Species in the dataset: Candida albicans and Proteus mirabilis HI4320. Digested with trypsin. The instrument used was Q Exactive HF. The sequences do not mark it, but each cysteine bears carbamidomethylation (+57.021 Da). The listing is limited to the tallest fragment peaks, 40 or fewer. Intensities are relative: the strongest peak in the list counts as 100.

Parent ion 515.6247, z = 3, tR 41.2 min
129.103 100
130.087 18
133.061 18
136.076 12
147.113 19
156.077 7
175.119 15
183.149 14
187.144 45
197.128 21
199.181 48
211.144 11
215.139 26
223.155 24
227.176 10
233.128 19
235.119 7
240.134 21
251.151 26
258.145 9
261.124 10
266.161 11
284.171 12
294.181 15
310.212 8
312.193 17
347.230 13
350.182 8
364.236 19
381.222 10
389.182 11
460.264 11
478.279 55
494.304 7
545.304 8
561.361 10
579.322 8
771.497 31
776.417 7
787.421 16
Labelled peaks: 129.103 is y1-H2O+; 130.087 is y1-NH3+; 136.076 is imm(Y); 147.113 is y1+; 199.181 is a2+; 227.176 is b2+; 266.161 is y2-H2O+; 284.171 is y2+; 294.181 is internal TLP-H2O; 310.212 is b3-H2O+; 312.193 is internal TLP; 350.182 is y6-NH3++; 381.222 is y3+; 389.182 is internal PYQ; 460.264 is y4-H2O+; 478.279 is y4+; 579.322 is y5+
Top hit: ILTLPYQHTPPHK (confidence 99%)
Modifications: none | Formula: C73H113N19O18 | Calculated mass: 1543.8511 Da | Matched intensity: 49% | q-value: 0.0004 | Protein match: Adenylate cyclase-like protein (PMI2360, B4EW48) | Species: Proteus mirabilis | Neutral mass: 1543.852 Da